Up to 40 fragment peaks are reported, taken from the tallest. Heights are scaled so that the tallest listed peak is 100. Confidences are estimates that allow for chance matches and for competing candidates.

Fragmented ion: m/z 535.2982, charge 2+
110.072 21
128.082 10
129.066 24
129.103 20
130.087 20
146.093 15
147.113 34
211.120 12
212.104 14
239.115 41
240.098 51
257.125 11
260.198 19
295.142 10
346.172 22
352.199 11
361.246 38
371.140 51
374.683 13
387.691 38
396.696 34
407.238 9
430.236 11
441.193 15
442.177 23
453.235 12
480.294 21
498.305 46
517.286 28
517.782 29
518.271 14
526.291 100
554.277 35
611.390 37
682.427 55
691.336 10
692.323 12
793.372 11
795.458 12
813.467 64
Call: QQMALHTLK 0.99
Mods: none
Calculated monoisotopic mass: 1068.5750 Da
Error: +6.4 ppm
Explained intensity: 79%
Bond coverage: 7 of 8
Species: Homo sapiens
Fragment ions:
147.113 → y1 +K
260.198 → y2 +L
361.246 → y3 +T
498.305 → y4 +H
611.390 → y5 +L
682.427 → y6 +A
813.467 → y7 +M
407.238 → y7^2+
257.125 → b2 +QQ
129.103 → y1-H2O
130.087 → y1-NH3
480.294 → y4-H2O
795.458 → y7-H2O
239.115 → b2-H2O
240.098 → b2-NH3
371.140 → b3-NH3
441.193 → b4-H2O
442.177 → b4-NH3
554.277 → b5-H2O
691.336 → b6-H2O
692.323 → b6-NH3
346.172 → b6-H2O^2+
793.372 → b7-NH3
396.696 → b7-H2O^2+
453.235 → b8-H2O^2+
526.291 → precursor-H2O^2+
352.199 → int LHT
110.072 → H immonium

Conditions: Taxon: Homo sapiens. These are HCD spectra.